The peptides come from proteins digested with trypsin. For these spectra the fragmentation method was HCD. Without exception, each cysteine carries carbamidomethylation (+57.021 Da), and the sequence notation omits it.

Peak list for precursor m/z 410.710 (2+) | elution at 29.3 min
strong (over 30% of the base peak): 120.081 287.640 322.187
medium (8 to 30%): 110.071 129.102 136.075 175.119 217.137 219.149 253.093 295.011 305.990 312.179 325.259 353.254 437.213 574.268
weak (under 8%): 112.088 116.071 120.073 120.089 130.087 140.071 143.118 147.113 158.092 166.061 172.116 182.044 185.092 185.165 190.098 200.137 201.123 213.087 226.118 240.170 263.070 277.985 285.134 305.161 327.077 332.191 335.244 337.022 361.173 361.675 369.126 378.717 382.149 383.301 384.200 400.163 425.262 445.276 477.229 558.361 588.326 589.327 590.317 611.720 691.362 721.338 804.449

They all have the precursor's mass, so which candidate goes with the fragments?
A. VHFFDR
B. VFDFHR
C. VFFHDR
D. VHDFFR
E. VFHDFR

E
Matched b and y ions stand at 5 for A, 6 for B, 5 for C, 4 for D and 8 for E.

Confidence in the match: 90%
Explained peaks:
110.071 → Imm-H
112.088 → Imm-R-NH3
120.081 → Imm-F
158.092 → y1-NH3
175.119 → y1
219.149 → a2
253.093 → int. HD
285.134 → int. FH
287.640 → y4^2+
305.161 → y2-NH3
322.187 → y2
361.173 → y5^2+
384.200 → b3
400.163 → int. FHD
437.213 → y3
574.268 → y4
721.338 → y5